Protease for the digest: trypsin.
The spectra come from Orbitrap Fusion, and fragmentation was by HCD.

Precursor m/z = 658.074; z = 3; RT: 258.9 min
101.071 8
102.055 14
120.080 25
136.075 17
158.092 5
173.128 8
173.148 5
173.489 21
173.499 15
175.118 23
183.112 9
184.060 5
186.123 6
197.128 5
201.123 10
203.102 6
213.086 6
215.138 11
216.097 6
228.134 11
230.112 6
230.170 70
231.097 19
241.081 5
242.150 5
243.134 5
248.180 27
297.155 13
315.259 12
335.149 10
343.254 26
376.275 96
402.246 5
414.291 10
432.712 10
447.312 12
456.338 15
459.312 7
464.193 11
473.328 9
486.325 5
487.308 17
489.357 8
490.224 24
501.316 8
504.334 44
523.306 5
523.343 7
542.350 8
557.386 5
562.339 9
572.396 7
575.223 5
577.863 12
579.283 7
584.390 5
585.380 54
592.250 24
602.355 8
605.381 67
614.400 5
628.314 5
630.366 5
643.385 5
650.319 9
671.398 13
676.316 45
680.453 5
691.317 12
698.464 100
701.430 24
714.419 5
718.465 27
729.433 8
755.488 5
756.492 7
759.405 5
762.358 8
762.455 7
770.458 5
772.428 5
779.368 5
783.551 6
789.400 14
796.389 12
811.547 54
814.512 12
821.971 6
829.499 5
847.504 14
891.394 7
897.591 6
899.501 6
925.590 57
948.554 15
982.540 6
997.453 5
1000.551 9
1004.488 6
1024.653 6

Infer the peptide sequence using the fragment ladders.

The precursor's neutral mass is 1971.200 Da, given m/z 658.074 and charge 3+.

y-ion ladder, read starting at the C-terminus, from H2O plus a proton (19.018):
y1 376.275: +357.257 = K(+229.16)
y2 504.334: +128.059 = Q
y3 605.381: +101.047 = T
y4 718.465: +113.084 = L/I
y5 847.504: +129.039 = E
y6 948.554: +101.050 = T
From: last y ion; to: whole peptide (MH+); difference: 1023.65 = a stretch of undetermined residues

b fragments, read from the N-terminus, starting with one proton (1.007):
b1 343.254: +342.247 = L/I with the terminal +229.16
b2 456.338: +113.084 = L/I
b3 585.380: +129.042 = E
b4 698.464: +113.084 = L/I
b5 811.547: +113.083 = L/I
b6 925.590: +114.043 = N
b7 1024.653: +99.063 = V

So the match is (+229.16)-IIELLNVTELTQK(+229.16), and its mass works out to 1971.202 Da. Telling L from I takes more than these masses.

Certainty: very high, 99%
Assignments: 376.28 y_1, 504.33 y_2, 605.38 y_3, 718.47 y_4, 847.50 y_5, 948.55 y_6, 343.25 b_1, 456.34 b_2, 585.38 b_3, 698.46 b_4, 811.55 b_5, 925.59 b_6, 1024.65 b_7, 486.33 y_2-H2O, 487.31 y_2-NH3, 829.50 y_5-H2O, 680.45 b_4-H2O, 315.26 a_1, 557.39 a_3, 783.55 a_5, 897.59 a_6, 173.13 VT-CO internal, 183.11 VT-H2O internal, 197.13 LT-H2O internal, 201.12 VT internal, 203.10 TE-CO internal, 213.09 TE-H2O internal, 215.14 LT internal, 228.13 LN internal, 230.11 TQ internal, 231.10 TE internal, 243.13 IE internal, 101.07 Imm-Q, 102.06 Imm-E, 230.17 tag ion